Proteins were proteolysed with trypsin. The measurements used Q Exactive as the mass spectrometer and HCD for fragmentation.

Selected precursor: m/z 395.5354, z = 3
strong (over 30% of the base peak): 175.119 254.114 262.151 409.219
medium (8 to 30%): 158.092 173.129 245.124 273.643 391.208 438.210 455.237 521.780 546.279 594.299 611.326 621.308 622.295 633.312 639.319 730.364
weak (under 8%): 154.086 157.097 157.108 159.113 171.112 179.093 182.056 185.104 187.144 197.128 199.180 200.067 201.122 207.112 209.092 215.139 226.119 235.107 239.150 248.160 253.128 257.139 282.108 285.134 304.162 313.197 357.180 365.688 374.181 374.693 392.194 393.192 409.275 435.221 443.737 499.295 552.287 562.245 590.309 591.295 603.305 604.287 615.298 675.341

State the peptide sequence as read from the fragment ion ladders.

Precursor m/z = 395.5354, charge = 3+, neutral mass = 1183.584 Da.

Stepping through the y ions from the C-terminus, beginning from water plus a proton (19.018):
y1 175.119: +156.101 = R
y2 262.151: +87.032 = S
y3 409.219: +147.068 = F
y4 546.279: +137.060 = H
y5 633.312: +87.033 = S
y6 730.364: +97.052 = P
MH+ exceeds the last y ion by 454.23, corresponding to a stretch that the mass alone does not identify

For the b series, read from the N-terminus and start from a proton (1.007):
b(n) 200.067: +199.060 = a stretch that the mass alone does not identify
b(n) 455.237: +255.170 = tentatively R + V, order unknown
b(n) 552.287: +97.050 = P
b(n) 639.319: +87.032 = S

The steps fix <gap 199.060><gap 255.170>PSHFSR, where a mass stands for residues that they leave open.

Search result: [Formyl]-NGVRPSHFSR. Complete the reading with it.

[Formyl]-NG weighs 199.059, for the gap of 199.060.
VR weighs 255.170, for the gap of 255.170.
Total: 1183.585 Da calculated, 1183.584 Da from the precursor.

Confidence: 0.90
Annotation:
mz,ion
175.12,y1
262.15,y2
409.22,y3
546.28,y4
273.64,y4(2+)
633.31,y5
730.36,y6
365.69,y6(2+)
443.74,y7(2+)
521.78,y9(2+)
200.07,b2
455.24,b4
552.29,b5
639.32,b6
157.11,y1-18
158.09,y1-17
245.12,y2-17
391.21,y3-18
392.19,y3-17
615.30,y5-18
435.22,y7-17(2+)
182.06,b2-18
282.11,b3-17
438.21,b4-17
621.31,b6-18
622.30,b6-17
611.33,a6
157.10,int. GV
207.11,int. FS-28
235.11,int. FS
257.14,int. HF-28
285.13,int. HF
313.20,int. GVR